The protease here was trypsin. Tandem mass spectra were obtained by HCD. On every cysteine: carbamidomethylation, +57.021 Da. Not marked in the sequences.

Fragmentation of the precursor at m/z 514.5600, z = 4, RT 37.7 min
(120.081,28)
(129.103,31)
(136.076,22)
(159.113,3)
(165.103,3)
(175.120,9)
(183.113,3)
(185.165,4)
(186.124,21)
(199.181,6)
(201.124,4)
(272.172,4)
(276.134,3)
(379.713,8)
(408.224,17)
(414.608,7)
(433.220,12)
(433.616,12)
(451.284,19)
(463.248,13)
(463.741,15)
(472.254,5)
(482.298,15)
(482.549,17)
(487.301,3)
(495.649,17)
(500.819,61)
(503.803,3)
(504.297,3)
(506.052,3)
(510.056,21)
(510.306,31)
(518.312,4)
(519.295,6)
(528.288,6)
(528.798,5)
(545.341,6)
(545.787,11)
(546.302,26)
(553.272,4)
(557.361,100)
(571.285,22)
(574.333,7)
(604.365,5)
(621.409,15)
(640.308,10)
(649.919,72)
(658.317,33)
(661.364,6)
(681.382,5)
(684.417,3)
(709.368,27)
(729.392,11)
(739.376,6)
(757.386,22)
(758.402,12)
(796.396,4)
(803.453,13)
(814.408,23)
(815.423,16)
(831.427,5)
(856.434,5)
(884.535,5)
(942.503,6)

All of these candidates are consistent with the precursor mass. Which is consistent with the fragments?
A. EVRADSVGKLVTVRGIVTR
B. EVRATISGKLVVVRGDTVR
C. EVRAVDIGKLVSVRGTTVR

The peptide is EVRADSVGKLVTVRGIVTR (A). Ion matches (b and y): 16 for A, 1 for B and 1 for C.

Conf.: 99%
Peak labels: 557.361 (y10^2+) | 649.919 (y12^2+) | 500.819 (y9^2+) | 658.317 (b6) | 510.306 (precursor-NH3^4+) | 814.408 (b8) | 757.386 (b7) | 571.285 (b5) | 186.124 (int(GK)) | 510.056 (precursor-H2O^4+) | 451.284 (y8^2+) | 495.649 (y14^3+) | 482.549 (y18^4+ iso1) | 621.409 (y11^2+) | 482.298 (y18^4+) | 433.616 (y12^3+) | 729.392 (a7) | 640.308 (b6-H2O) | 175.120 (y1) | 414.608 (y11^3+) | 545.341 (y5) | 519.295 (b10-H2O^2+) | 942.503 (b9) | 739.376 (b7-H2O) | 884.535 (y8-NH3) | 796.396 (b8-H2O) | 553.272 (b5-H2O) | 201.124 (a2) | 684.417 (y6-NH3) | 504.297 (b14^3+)